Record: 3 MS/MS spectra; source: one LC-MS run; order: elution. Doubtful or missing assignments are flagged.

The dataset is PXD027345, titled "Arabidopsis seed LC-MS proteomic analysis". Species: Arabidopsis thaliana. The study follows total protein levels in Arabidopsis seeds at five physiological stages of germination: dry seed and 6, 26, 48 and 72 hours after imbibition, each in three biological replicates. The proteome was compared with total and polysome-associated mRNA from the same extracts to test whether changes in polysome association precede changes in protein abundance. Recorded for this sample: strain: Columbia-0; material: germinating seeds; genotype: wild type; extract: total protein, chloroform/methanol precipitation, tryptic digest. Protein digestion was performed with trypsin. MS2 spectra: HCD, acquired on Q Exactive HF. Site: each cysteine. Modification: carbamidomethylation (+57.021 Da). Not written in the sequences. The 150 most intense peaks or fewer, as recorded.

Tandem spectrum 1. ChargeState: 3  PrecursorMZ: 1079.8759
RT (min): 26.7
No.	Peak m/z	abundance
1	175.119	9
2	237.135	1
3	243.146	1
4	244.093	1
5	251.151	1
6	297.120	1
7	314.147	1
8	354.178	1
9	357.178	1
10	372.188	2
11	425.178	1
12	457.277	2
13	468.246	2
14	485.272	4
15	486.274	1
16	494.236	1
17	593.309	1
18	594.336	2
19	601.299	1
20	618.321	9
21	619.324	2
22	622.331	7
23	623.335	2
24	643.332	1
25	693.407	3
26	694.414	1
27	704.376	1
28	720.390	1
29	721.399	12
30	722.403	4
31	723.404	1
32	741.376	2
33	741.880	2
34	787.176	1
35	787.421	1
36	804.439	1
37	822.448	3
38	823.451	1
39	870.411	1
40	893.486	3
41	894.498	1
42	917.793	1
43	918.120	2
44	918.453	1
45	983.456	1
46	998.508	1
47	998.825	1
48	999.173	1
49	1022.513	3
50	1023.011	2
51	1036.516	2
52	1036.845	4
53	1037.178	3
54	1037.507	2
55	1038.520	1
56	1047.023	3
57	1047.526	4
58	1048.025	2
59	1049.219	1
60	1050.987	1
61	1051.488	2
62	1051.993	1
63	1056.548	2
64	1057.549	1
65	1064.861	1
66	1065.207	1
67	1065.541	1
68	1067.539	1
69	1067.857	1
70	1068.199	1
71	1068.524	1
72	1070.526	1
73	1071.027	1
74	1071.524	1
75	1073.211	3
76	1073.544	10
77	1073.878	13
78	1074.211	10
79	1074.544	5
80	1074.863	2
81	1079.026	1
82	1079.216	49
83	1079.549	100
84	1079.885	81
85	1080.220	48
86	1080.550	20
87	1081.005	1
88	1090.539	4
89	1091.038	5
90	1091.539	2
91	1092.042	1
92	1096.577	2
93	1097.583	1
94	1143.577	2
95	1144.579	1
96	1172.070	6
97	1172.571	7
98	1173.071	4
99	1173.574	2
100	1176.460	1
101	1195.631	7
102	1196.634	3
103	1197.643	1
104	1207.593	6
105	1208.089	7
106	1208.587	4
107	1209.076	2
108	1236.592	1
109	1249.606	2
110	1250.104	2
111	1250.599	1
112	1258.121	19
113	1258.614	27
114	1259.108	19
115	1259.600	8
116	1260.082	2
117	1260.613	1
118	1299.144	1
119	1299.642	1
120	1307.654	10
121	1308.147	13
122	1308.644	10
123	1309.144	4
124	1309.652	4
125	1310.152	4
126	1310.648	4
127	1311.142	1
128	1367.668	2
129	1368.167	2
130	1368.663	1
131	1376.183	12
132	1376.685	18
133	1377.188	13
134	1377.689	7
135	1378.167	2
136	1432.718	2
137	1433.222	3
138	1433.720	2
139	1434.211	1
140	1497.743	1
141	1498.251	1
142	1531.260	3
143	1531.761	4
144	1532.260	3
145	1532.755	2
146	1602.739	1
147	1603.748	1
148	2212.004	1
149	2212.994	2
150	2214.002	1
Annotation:
* 175.119 = y_1
* 237.135 = internal-HV
* 243.146 = b_2
* 244.093 = internal-NE
* 251.151 = internal-IH
* 354.178 = b_3-H2O
* 357.178 = internal-NEI
* 372.188 = b_3
* 457.277 = a_4
* 468.246 = b_4-NH3
* 485.272 = b_4
* 486.274 = b_4 iso1
* 494.236 = internal-NEIH
* 594.336 = a_5
* 601.299 = y_5-NH3
* 618.321 = y_5
* 619.324 = y_5 iso1
* 622.331 = b_5
* 623.335 = b_5 iso1
* 693.407 = a_6
* 694.414 = a_6 iso1
* 704.376 = b_6-NH3
* 721.399 = b_6
* 722.403 = b_6 iso1
* 723.404 = b_6 iso2
* 741.376 = y_13^2
* 741.880 = y_13^2 iso1
* 804.439 = b_7-H2O
* 822.448 = b_7
* 823.451 = b_7 iso1
* 870.411 = y_7
* 893.486 = b_8
* 1036.516 = y_28^3
* 1036.845 = y_28^3 iso1
* 1037.178 = y_28^3 iso2
* 1037.507 = y_28^3 iso3
* 1047.023 = y_19^2
* 1047.526 = y_19^2 iso1
* 1048.025 = y_19^2 iso2
* 1056.548 = b_9
* 1057.549 = b_9 iso1
* 1070.526 = b_20^2
* 1071.027 = b_20^2 iso1
* 1071.524 = b_20^2 iso2
* 1073.211 = parent-H2O^3
* 1073.544 = parent-H2O^3 iso1
* 1073.878 = parent-H2O^3 iso2
* 1074.211 = parent-H2O^3 iso3
* 1079.216 = parent^3
* 1079.549 = parent^3 iso1
* 1079.885 = parent^3 iso2
* 1080.220 = parent^3 iso3
* 1090.539 = y_20^2
* 1091.038 = y_20^2 iso1
* 1091.539 = y_20^2 iso2
* 1092.042 = y_20^2 iso3
* 1096.577 = y_9
* 1097.583 = y_9 iso1
* 1143.577 = b_10
* 1144.579 = b_10 iso1
* 1172.070 = y_21^2
* 1172.571 = y_21^2 iso1
* 1173.071 = y_21^2 iso2
* 1173.574 = y_21^2 iso3
* 1207.593 = y_22^2
* 1208.089 = y_22^2 iso1
* 1208.587 = y_22^2 iso2
* 1249.606 = y_23-NH3^2
* 1250.104 = y_23-NH3^2 iso1
* 1250.599 = y_23-NH3^2 iso2
* 1258.121 = y_23^2
* 1258.614 = y_23^2 iso1
* 1259.108 = y_23^2 iso2
* 1259.600 = y_23^2 iso3
* 1299.144 = y_24-NH3^2
* 1299.642 = y_24-NH3^2 iso1
* 1307.654 = y_24^2
* 1308.147 = y_24^2 iso1
* 1308.644 = y_24^2 iso2
* 1309.144 = y_24^2 iso3
* 1367.668 = y_25-NH3^2
* 1368.167 = y_25-NH3^2 iso1
* 1368.663 = y_25-NH3^2 iso2
* 1376.183 = y_25^2
* 1376.685 = y_25^2 iso1
* 1377.188 = y_25^2 iso2
* 1377.689 = y_25^2 iso3
* 1432.718 = y_26^2
* 1433.222 = y_26^2 iso1
* 1433.720 = y_26^2 iso2
* 1434.211 = y_26^2 iso3
* 1531.260 = b_28^2
* 1531.761 = b_28^2 iso1
* 1532.260 = b_28^2 iso2
* 1532.755 = b_28^2 iso3
Matches:
#1 KNEIHVTAYSPLGSQEGGRDLIHDQTVDR with an M+2 precursor (0.95)
Explained intensity: 86%
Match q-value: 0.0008

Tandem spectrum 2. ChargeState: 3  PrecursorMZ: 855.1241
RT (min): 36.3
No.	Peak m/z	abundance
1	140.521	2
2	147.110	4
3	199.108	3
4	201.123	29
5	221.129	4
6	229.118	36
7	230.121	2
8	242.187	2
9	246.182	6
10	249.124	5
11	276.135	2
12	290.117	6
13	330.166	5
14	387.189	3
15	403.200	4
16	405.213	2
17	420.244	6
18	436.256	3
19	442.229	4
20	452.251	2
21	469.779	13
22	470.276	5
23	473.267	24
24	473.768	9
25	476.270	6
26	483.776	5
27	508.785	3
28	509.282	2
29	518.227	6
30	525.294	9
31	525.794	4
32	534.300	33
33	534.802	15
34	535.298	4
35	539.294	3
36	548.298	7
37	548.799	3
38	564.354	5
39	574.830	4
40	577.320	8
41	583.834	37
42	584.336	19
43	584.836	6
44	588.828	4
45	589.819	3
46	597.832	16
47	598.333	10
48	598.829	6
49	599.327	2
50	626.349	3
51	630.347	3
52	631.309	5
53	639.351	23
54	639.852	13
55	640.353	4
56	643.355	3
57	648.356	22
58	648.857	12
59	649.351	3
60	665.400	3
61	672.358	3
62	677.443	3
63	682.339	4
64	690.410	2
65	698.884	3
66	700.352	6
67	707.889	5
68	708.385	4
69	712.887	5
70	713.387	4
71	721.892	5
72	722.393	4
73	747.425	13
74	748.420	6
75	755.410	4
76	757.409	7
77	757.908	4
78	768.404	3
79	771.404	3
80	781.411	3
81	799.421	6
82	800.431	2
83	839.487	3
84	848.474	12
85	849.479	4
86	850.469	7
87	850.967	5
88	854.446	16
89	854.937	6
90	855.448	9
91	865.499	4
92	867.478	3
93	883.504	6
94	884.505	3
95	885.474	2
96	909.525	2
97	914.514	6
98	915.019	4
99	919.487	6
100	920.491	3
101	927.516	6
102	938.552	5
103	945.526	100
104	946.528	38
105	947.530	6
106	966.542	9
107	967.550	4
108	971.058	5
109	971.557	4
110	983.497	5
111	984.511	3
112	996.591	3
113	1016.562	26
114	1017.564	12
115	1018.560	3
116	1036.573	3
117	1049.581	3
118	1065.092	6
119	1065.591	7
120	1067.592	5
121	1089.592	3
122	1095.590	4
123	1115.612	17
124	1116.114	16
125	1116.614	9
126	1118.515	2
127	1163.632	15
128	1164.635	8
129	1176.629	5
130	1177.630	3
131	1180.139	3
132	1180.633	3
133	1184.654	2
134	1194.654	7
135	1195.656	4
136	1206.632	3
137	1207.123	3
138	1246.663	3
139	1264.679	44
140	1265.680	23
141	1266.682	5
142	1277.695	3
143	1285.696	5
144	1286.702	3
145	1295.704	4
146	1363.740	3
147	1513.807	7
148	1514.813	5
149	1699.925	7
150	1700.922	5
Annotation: none
Matches: unassigned

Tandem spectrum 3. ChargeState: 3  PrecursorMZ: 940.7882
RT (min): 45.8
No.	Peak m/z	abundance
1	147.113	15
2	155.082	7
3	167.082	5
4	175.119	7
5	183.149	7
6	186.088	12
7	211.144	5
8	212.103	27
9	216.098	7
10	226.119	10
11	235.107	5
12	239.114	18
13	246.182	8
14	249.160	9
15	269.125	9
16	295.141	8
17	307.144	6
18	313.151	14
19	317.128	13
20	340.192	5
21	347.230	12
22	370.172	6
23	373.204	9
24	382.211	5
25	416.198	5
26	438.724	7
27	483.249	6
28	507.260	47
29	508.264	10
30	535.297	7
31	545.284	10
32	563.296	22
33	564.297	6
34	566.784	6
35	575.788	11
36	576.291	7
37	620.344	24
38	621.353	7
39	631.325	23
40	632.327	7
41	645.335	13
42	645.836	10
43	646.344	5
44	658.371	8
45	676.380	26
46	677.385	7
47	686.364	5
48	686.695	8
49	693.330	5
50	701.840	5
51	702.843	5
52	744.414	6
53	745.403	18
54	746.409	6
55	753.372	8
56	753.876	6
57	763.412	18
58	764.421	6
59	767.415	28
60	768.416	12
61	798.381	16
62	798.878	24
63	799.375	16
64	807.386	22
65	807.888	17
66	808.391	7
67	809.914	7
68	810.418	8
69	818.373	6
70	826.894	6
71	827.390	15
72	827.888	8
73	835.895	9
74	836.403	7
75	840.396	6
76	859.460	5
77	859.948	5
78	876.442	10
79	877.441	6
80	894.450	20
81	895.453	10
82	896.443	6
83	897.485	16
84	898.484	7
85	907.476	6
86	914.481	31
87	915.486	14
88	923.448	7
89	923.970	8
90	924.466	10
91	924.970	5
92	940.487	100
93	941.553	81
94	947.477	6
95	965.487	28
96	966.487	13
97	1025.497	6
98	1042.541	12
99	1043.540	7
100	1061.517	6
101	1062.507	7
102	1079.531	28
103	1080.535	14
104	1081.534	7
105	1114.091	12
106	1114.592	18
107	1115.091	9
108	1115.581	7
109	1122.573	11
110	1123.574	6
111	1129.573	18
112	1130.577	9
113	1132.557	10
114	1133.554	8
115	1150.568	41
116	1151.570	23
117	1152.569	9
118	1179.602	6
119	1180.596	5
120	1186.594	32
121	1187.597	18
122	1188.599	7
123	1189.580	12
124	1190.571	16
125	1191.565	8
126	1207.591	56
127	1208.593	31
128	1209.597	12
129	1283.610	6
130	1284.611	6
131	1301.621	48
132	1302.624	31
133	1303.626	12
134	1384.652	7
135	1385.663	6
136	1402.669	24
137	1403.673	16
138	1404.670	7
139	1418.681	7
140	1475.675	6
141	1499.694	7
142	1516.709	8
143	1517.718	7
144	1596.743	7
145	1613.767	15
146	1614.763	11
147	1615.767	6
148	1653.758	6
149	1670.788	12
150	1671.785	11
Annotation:
* 147.113 = y_1
* 155.082 = internal-GP
* 186.088 = internal-AN
* 212.103 = internal-PN
* 216.098 = internal-NT
* 226.119 = internal-AGP
* 239.114 = b_2
* 246.182 = y_2
* 269.125 = internal-GPN
* 295.141 = internal-PNT-H2O
* 313.151 = internal-PNT
* 317.128 = internal-MAN
* 347.230 = y_3
* 370.172 = internal-GPNT
* 373.204 = b_8-H2O^2
* 382.211 = b_8^2
* 438.724 = b_9-H2O^2
* 483.249 = b_10^2
* 507.260 = y_4
* 508.264 = y_4 iso1
* 535.297 = a_6
* 545.284 = b_6-H2O
* 563.296 = b_6
* 564.297 = b_6 iso1
* 566.784 = b_12-H2O^2
* 575.788 = b_12^2
* 576.291 = b_12^2 iso1
* 620.344 = y_5
* 621.353 = y_5 iso1
* 658.371 = b_7-H2O
* 676.380 = b_7
* 677.385 = b_7 iso1
* 693.330 = y_12-NH3^2
* 701.840 = y_12^2
* 745.403 = b_8-H2O
* 746.409 = b_8-H2O iso1
* 763.412 = b_8
* 764.421 = b_8 iso1
* 767.415 = y_6
* 768.416 = y_6 iso1
* 798.381 = y_14-H2O^2
* 798.878 = y_14-NH3^2
* 799.375 = y_14-NH3^2 iso1
* 807.386 = y_14^2
* 807.888 = y_14^2 iso1
* 808.391 = y_14^2 iso2
* 826.894 = y_15-H2O^2
* 827.390 = y_15-NH3^2
* 827.888 = y_15-NH3^2 iso1
* 835.895 = y_15^2
* 836.403 = y_15^2 iso1
* 876.442 = b_9-H2O
* 877.441 = b_9-H2O iso1
* 894.450 = b_9
* 895.453 = b_9 iso1
* 914.481 = y_7
* 915.486 = y_7 iso1
* 947.477 = b_10-H2O
* 965.487 = b_10
* 966.487 = b_10 iso1
* 1042.541 = y_8
* 1043.540 = y_8 iso1
* 1061.517 = b_11-H2O
* 1062.507 = b_11-NH3
* 1079.531 = b_11
* 1080.535 = b_11 iso1
* 1081.534 = b_11 iso2
* 1122.573 = a_12
* 1123.574 = a_12 iso1
* 1129.573 = y_9
* 1130.577 = y_9 iso1
* 1132.557 = b_12-H2O
* 1133.554 = b_12-H2O iso1
* 1150.568 = b_12
* 1151.570 = b_12 iso1
* 1152.569 = b_12 iso2
* 1179.602 = a_13
* 1180.596 = a_13 iso1
* 1186.594 = y_10
* 1187.597 = y_10 iso1
* 1188.599 = y_10 iso2
* 1189.580 = b_13-H2O
* 1190.571 = b_13-NH3
* 1191.565 = b_13-NH3 iso1
* 1207.591 = b_13
* 1208.593 = b_13 iso1
* 1209.597 = b_13 iso2
* 1283.610 = y_11-H2O
* 1284.611 = y_11-H2O iso1
* 1301.621 = y_11
* 1302.624 = y_11 iso1
* 1303.626 = y_11 iso2
* 1384.652 = y_12-H2O
* 1385.663 = y_12-H2O iso1
* 1402.669 = y_12
* 1403.673 = y_12 iso1
* 1404.670 = y_12 iso2
* 1418.681 = b_15
* 1499.694 = y_13-NH3
* 1516.709 = y_13
* 1517.718 = y_13 iso1
* 1596.743 = y_14-NH3
* 1613.767 = y_14
* 1614.763 = y_14 iso1
* 1615.767 = y_14 iso2
* 1653.758 = y_15-NH3
* 1670.788 = y_15
* 1671.785 = y_15 iso1
Matches:
#1 HTGPGILSMANAGPNTN(+0.98)GSQFFICTVK (0.99)
Explained intensity: 75%
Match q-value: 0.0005